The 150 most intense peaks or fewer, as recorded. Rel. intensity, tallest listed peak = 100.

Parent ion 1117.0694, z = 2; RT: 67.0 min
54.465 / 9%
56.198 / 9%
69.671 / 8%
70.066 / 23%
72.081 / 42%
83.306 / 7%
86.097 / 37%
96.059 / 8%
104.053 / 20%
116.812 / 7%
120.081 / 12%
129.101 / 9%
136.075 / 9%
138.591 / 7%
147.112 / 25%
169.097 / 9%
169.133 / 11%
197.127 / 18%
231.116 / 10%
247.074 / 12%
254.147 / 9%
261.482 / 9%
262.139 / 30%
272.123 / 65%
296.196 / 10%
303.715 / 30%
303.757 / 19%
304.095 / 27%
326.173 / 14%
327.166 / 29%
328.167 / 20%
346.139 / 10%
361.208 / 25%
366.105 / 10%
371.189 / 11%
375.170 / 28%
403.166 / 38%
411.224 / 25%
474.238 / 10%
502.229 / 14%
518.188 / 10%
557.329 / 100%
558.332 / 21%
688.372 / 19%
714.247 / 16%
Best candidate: VGDMVDYGGLLGTAPVMPVVDK (prob. 90%)
Mods: none; Chemical formula: C99H161N23O31S2; Monoisotopic mass: 2232.1170 Da; Precursor mass error: +3.2 ppm; Matched intensity: 77%; Bond coverage: 8 of 21; Neutral mass: 2232.124 Da
Identified fragments:
147.112,y1 +K
262.139,y2 +D
361.208,y3 +V
557.329,y5 +PV
688.372,y6 +M
272.123,b3 +VGD
403.166,b4 +M
502.229,b5 +V
129.101,a2
375.170,a4
474.238,a5
169.097,internal-AP
169.133,internal-PV-CO
197.127,internal-PV
231.116,internal-MV
247.074,internal-DM
296.196,internal-PVV
304.095,internal-GDM
327.166,internal-GTAP
328.167,internal-PVM
411.224,internal-PVVD
70.066,imm(P)
72.081,imm(V)
86.097,imm(L/I)
104.053,imm(M)
136.075,imm(Y)
558.332,y5 13C

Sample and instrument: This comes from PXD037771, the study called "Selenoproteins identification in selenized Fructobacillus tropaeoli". The sample was sourced from Fructobacillus tropaeoli. Experimental condition: strain: CRL 2034; material: cell-free extract; medium: MRSf; time: 24 h growth; extract: size-exclusion chromatography selenium peak fraction, trypsin digest. Protein digestion was performed with trypsin. Instrument: Q Exactive HF; fragmentation: HCD.